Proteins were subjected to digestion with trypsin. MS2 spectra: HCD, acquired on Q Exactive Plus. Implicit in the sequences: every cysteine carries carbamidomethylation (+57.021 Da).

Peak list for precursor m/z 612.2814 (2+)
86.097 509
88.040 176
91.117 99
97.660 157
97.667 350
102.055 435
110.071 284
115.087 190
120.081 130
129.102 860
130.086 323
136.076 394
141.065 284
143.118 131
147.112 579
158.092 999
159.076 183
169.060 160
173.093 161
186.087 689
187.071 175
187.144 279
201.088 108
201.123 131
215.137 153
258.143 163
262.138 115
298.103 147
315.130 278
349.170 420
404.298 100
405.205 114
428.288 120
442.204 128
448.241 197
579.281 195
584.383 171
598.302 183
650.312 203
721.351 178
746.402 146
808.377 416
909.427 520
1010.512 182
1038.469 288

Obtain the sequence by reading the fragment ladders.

The precursor has m/z 612.2814 and charge 2+, which gives a neutral mass of 1222.548 Da.

The y-ion series, read from the C-terminus, with a start of 19.018 (water plus a proton):
y1 147.112: +128.094 = K
y2 262.138: +115.026 = D
y3 349.170: +87.032 = S
y4 448.241: +99.071 = V
y5 579.281: +131.040 = M
y6 650.312: +71.031 = A
y7 721.351: +71.039 = A
y8 808.377: +87.026 = S
y9 909.427: +101.050 = T
y10 1038.469: +129.042 = E
Interval from the last y ion to the full peptide (MH+): 185.09 = a mass that would fit A + N, or G + Q

b ladder (N-terminus first), start = proton (1.007):
b2 186.087: +185.080 = a mass that would fit A + N, or G + Q
b3 315.130: +129.043 = E

So far the sequence reads <gap 185.080>ETSAAMVSDK, with masses in place of the unread parts.

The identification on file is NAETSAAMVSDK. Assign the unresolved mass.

- NA: calculated 185.080, observed 185.080
Peptide mass: 1222.550 Da (calculated).

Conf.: 99%
Fragment annotation: 88.040 = D immonium, 102.055 = E immonium, 129.102 = y1-H2O+, 130.086 = y1-NH3+, 141.065 = int. SA-H2O, 147.112 = y1+, 158.092 = a2+, 159.076 = int. SA, 169.060 = b2-NH3+, 173.093 = int. AE-CO, 186.087 = b2+, 201.088 = int. AE, 262.138 = y2+, 298.103 = b3-NH3+, 315.130 = b3+, 349.170 = y3+, 448.241 = y4+, 579.281 = y5+, 650.312 = y6+, 721.351 = y7+, 808.377 = y8+, 909.427 = y9+, 1038.469 = y10+